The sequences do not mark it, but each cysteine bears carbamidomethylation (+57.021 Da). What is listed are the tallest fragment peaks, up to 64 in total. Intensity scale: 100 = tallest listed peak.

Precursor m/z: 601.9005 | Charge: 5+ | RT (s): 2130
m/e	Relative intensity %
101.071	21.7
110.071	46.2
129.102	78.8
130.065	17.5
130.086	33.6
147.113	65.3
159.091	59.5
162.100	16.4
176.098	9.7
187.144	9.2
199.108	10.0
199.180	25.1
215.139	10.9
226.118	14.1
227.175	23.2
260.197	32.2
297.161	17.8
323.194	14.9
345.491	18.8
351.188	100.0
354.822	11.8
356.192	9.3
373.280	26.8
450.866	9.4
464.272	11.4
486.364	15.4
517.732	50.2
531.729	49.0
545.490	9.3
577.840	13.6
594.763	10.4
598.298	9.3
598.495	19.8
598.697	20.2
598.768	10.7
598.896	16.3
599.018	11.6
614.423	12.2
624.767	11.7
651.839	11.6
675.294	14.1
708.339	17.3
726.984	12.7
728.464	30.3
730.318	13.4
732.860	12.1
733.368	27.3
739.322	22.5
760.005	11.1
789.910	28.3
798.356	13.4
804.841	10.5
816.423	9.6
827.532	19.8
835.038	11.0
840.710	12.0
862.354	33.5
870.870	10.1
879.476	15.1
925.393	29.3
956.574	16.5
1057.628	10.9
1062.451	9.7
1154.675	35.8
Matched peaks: [(147.11, "y1 +K"), (260.20, "y2 +I"), (373.28, "y3 +L"), (187.14, "y3++"), (486.36, "y4 +I"), (614.42, "y5 +Q"), (728.46, "y6 +N"), (827.53, "y7 +V"), (956.57, "y8 +E"), (1057.63, "y9 +T"), (1154.68, "y10 +P"), (577.84, "y10++"), (879.48, "y15++"), (351.19, "b3 +RGH"), (176.10, "b3++"), (464.27, "b4 +I"), (297.16, "b5++ +E"), (708.34, "b6 +D"), (925.39, "b8 +CG"), (1062.45, "b9 +H"), (531.73, "b9++"), (354.82, "b9+++"), (624.77, "b10++ +W"), (675.29, "b11++ +T"), (739.32, "b12++ +Q"), (804.84, "b13++ +M"), (862.35, "b14++ +D"), (726.98, "b18+++"), (760.01, "b19+++ +V"), (840.71, "b21+++ +NQ"), (129.10, "y1-H2O"), (130.09, "y1-NH3"), (730.32, "b12-H2O++"), (323.19, "a3"), (598.30, "p-H2O^5"), (598.50, "p-NH3^5"), (199.11, "int. PT"), (199.18, "int. IL-CO"), (227.18, "int. IL"), (356.19, "int. NQI"), (101.07, "imm. Q"), (110.07, "imm. H"), (159.09, "imm. W"), (598.70, "p-NH3^5 isotope"), (598.90, "p-NH3^5 2nd isotope")]
Assignment: RGHIEDCGHWTQMDKPTEVNQILIK
Confidence in the match: high, 99%
Modified residues: only the fixed ones
Elemental formula: C129H205N39O40S2
Theoretical neutral mass: 3004.4647 Da
Precursor mass error: +0.5 ppm
Matched intensity: 78%
Bonds covered: 21 of 24
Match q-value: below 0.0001
From protein: Bifunctional epoxide hydrolase 2 (EPHX2, P34913)
Species: Homo sapiens
Order taken from the database: R1-H3, C7-G8

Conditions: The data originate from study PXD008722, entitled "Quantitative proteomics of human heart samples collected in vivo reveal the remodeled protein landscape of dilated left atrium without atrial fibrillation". Sampled organism(s): Homo sapiens. Recorded for this sample: material: right atrium biopsy; clinical group: mitral valve regurgitation; fraction: 6. Proteins were cut into peptides with trypsin. Mass spectrometer Q Exactive, fragmentation HCD.